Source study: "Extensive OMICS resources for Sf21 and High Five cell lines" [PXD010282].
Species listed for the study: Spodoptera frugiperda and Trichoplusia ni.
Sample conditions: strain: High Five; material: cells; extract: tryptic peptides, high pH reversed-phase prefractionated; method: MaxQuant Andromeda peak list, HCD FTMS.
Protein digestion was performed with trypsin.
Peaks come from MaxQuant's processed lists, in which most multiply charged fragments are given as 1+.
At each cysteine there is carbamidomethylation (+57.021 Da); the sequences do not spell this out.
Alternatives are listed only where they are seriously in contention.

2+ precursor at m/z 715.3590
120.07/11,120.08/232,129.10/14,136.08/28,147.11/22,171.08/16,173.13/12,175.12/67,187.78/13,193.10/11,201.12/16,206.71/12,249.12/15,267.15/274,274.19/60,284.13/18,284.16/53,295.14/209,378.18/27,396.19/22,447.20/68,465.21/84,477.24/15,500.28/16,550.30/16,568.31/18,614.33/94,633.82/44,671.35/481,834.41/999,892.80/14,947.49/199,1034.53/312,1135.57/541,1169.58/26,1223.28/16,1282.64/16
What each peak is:
ion	m/z
y(1)	175.12
y(2)	274.19
y(4)	500.28
y(6)	614.33
y(7)	671.35
y(8)	834.41
y(9)	947.49
y(10)	1034.53
y(11)	1135.57
y(12)	1282.64
b(2)	295.14
b(3)	396.19
b(3)-H2O	378.18
b(4)-H2O	465.21
a(2)	267.15
internal-SI-CO	173.13
internal-SI	201.12
internal-FT	249.12
Imm-F	120.08
Imm-Y	136.08
Likeliest peptide: FFTSIYGGGPEVR (0.99)
Modified residues: none | Elemental formula: C67H96N16O19 | Theoretical neutral mass: 1428.7038 Da | Precursor error: -0.2 ppm | Observed mass: 1428.703 Da | Order not fixed by the main ion series: P10-E11